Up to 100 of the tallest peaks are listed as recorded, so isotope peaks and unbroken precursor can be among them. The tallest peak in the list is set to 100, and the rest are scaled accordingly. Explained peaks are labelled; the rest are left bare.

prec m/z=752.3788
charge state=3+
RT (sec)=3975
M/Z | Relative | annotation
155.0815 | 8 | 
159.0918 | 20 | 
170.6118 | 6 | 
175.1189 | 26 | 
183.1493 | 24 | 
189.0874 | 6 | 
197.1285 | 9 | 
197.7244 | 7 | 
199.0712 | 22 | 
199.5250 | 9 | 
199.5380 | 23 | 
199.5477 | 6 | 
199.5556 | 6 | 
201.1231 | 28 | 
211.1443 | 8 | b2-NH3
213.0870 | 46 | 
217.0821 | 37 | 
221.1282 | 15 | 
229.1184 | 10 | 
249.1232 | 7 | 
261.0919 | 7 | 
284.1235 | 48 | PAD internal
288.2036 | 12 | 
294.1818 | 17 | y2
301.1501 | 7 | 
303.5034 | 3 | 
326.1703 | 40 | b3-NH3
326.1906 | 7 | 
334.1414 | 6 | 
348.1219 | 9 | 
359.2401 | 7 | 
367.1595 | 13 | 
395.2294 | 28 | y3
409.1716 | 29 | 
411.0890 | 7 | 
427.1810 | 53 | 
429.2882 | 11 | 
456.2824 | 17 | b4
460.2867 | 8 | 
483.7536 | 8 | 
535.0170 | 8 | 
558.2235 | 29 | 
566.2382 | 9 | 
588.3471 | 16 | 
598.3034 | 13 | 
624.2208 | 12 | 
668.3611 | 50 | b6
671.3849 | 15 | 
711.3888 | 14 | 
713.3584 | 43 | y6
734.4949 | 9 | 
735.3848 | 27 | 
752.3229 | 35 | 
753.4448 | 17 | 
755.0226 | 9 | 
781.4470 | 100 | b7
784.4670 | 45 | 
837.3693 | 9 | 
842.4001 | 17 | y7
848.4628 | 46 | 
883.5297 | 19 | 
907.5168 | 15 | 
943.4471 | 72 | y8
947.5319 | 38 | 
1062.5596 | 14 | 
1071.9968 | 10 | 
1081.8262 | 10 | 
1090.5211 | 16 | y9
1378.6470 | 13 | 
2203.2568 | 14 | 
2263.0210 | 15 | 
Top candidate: KVDLPDIPADTFTENGFTFK - very likely
Mods: none
Error: -0.5 ppm
Share of listed intensity explained: 32%
Bonds covered: 9 of 19
Observed mass: 2254.115 Da

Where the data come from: The origin of the sample is Schistosoma mansoni. Experimental condition: material: esophageal fragment; time: adult, 45 days after mouse infection. Digestion: trypsin.